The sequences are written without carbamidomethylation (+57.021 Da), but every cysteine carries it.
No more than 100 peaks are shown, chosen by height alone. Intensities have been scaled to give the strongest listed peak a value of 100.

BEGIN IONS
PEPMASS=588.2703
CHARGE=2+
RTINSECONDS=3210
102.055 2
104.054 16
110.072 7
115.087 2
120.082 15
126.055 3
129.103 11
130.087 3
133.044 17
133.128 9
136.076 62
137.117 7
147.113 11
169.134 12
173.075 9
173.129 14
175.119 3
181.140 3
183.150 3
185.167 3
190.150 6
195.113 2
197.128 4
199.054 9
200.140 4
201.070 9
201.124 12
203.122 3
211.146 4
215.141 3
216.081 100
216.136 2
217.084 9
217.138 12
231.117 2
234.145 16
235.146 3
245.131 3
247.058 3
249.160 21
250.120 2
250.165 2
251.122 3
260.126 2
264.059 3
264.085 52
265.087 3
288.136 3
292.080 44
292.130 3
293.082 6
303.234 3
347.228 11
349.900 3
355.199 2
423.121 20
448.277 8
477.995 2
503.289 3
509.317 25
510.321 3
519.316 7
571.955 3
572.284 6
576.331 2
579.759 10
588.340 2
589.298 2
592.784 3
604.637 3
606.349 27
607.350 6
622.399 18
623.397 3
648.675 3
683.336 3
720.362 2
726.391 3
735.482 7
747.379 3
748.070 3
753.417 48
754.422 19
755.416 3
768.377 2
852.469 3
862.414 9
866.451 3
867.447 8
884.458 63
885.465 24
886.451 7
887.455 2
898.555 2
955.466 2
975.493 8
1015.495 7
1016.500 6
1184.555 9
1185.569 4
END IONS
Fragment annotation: 884.458 -> y8; 264.085 -> a2; 753.417 -> y7; 292.080 -> b2; 606.349 -> y6; 885.465 -> y8 isotope; 423.121 -> b3; 754.422 -> y7 isotope; 133.044 -> a1; 234.145 -> y2; 104.054 -> imm M; 120.082 -> imm F; 173.129 -> int(LS-CO); 201.124 -> int(LS); 129.103 -> y1-H2O; 347.228 -> y3; 147.113 -> y1; 579.759 -> p-NH3 2+; 448.277 -> y4; 519.316 -> y5; 1015.495 -> y9; 293.082 -> b2 isotope; 607.350 -> y6 isotope; 1016.500 -> y9 isotope; 197.128 -> int(TL-H2O); 265.087 -> a2 isotope; 866.451 -> y8-H2O; 235.146 -> y2 isotope; 130.087 -> y1-NH3; 215.141 -> int(TL); 260.126 -> int(SAT); 216.136 -> y2-H2O
Ranked matches: {"CMMFSATLSK": "99%"}
Mods: only the fixed ones; Monoisotopic mass: 1174.5185 Da; Precursor mass error: +6.4 ppm; Share of listed intensity explained: 50%; Bond coverage: 9 of 9; Source protein: ATP-dependent RNA helicase DDX39A (DDX39A, O00148); Species: Homo sapiens; Neutral mass: 1174.526 Da; Order not fixed by the main ion series: none

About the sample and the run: Source organism: Homo sapiens. Sample conditions: extract: whole proteome; method: triplex SILAC (light/medium/heavy), basic reversed-phase fractionation, Q Exactive; silac mix: light DMSO, medium lenalidomide 1 uM, heavy lenalidomide 10 uM; fraction: 13. Dissociation method: HCD.